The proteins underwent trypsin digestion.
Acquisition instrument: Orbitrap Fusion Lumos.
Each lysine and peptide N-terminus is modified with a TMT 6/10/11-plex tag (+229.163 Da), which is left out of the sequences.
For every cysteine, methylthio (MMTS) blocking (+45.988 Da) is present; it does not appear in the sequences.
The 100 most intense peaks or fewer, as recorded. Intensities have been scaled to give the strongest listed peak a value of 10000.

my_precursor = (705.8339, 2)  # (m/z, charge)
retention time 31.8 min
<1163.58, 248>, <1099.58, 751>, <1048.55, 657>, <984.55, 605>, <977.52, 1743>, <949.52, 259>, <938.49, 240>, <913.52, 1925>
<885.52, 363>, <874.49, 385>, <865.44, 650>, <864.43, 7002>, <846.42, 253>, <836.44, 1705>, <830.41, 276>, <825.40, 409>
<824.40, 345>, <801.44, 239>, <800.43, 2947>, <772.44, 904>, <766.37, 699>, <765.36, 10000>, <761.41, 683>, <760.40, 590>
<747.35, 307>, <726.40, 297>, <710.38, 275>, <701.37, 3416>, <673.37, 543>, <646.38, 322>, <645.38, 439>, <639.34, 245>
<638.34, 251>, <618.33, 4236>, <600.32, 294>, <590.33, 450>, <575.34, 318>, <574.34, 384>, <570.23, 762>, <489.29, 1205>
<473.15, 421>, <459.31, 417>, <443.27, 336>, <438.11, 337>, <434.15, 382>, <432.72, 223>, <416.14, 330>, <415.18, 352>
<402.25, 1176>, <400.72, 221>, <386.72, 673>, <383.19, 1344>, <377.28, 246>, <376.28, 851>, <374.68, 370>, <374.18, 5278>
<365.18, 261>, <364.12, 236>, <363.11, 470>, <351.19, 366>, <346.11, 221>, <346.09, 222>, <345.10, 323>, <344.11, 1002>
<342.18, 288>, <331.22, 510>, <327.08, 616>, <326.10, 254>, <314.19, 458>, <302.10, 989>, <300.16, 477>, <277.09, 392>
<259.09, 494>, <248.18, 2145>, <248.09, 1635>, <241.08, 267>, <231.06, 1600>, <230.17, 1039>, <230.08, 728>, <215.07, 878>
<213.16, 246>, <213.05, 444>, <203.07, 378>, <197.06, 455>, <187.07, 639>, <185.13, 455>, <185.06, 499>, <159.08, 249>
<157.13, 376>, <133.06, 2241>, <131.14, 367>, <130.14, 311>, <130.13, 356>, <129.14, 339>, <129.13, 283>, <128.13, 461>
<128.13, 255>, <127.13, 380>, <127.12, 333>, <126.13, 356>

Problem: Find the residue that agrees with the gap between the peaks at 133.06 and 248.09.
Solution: With a residue mass of 115.03, aspartate (D) matches the gap of 115.03.

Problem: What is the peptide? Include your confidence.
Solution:
#1 TASEM(ox)VLADDN (firm)

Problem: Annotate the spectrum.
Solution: reporter (126.13), reporter (127.12), reporter (127.13), reporter (128.13), reporter (128.13), reporter (129.13), reporter (129.14), reporter (130.13), reporter (130.14), reporter (131.14), y1 (133.06), int(LA-CO) (157.13), int(AS) (159.08), int(LA) (185.13), int(AD) (187.07), int(VL) (213.16), y2-H2O (230.08), tag ion (230.17), y2-NH3 (231.06), y2 (248.09), int(EM(ox)) (277.09), int(LAD) (300.16), int(ADD) (302.10), b1 (331.22), y3-H2O (345.10), y3-NH3 (346.09), int(SEM(ox)-H2O) (346.11), y3 (363.11), int(SEM(ox)) (364.12), b2 (402.25), int(LADD) (415.18), y4-H2O (416.14), y4 (434.15), b3 (489.29), a4 (590.33), b4-H2O (600.32), b4 (618.33), b5-CH4SO (701.37), b5-H2O (747.35), b5 (765.36), b5 13C (766.37), b6-CH4SO (800.43), b6-CH4SO 13C (801.44), a6 (836.44), b6-H2O (846.42), b6 (864.43), b6 13C (865.44), b7-CH4SO (913.52), a7 (949.52), b7 (977.52), b8-CH4SO (984.55), b8 (1048.55), b9-CH4SO (1099.58), b9 (1163.58)

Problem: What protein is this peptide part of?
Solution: Sarcoplasmic/endoplasmic reticulum calcium ATPase 1 (Atp2a1, Q8R429), residues 729 to 739; it is shared, with other genes numbering 1.

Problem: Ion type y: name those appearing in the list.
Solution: y1, y2, y3 and y4.

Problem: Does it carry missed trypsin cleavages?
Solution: It has none.

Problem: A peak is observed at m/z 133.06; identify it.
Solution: The ion y1 gives the peak at m/z 133.06; it corresponds to the last residue (N), charge 1+.